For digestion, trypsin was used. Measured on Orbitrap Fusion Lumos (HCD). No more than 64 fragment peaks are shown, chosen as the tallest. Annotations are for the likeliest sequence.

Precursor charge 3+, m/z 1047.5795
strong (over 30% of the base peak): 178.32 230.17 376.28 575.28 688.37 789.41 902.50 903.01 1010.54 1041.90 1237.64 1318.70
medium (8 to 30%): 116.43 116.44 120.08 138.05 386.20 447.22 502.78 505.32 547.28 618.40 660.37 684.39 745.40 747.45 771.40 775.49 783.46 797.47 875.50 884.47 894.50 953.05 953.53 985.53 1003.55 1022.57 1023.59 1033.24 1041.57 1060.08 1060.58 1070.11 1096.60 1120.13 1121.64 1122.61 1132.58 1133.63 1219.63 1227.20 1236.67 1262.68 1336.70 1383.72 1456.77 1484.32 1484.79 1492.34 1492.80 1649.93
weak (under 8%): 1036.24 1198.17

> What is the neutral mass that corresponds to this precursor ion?
Neutral mass = 3 × (m/z − 1.00728) = 3139.717 Da.

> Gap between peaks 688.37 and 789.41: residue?
Measured gap 101.04 versus residue mass 101.05: a match to threonine (T).

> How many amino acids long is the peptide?
21 residues.

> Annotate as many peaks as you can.
376.28 -> y1+ | 505.32 -> y2+ | 618.40 -> y3+ | 747.45 -> y4+ | 875.50 -> y5+ | 1022.57 -> y6+ | 1121.64 -> y7+ | 1236.67 -> y8+ | 797.47 -> y9++ | 903.01 -> y11++ | 1120.13 -> y15++ | 1227.20 -> y17++ | 447.22 -> b2+ | 575.28 -> b3+ | 688.37 -> b4+ | 789.41 -> b5+ | 902.50 -> b6+ | 1003.55 -> b7+ | 1237.64 -> b9+ | 1336.70 -> b10+ | 953.05 -> b13++ | 1010.54 -> b14++ | 1060.08 -> b15++ | 1133.63 -> b16++ | 1318.70 -> b19++ | 502.78 -> y6-H2O++ | 894.50 -> y11-NH3++ | 1060.58 -> y14-H2O++ | 771.40 -> b5-H2O+ | 884.47 -> b6-H2O+ | 985.53 -> b7-H2O+ | 1132.58 -> b8-H2O+ | 1219.63 -> b9-H2O+ | 547.28 -> a3+ | 660.37 -> a4+ | 1041.57 -> precursor-H2O+++ | 1041.90 -> precursor-NH3+++ | 684.39 -> internal PNK[TMT6plex]D | 120.08 -> imm F | 230.17 -> intact tag

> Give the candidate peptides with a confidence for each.
  [TMT6plex]-GC[Carbamidomethyl]QLTITFSVPNK[TMT6plex]DVFQELEK[TMT6plex] | 0.99

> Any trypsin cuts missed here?
The number of missed sites is 1: after K13.

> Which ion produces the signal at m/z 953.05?
The signal at m/z 953.05 is annotated b13++: the first 13 residues (GCQLTITFSVPNK), charge 2+.

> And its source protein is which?
Kynureninase (KYNU, Q16719), residues 400 to 420.

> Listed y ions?
y1, y2, y3, y4, y5, y6, y7, y8, y9, y11, y15 and y17.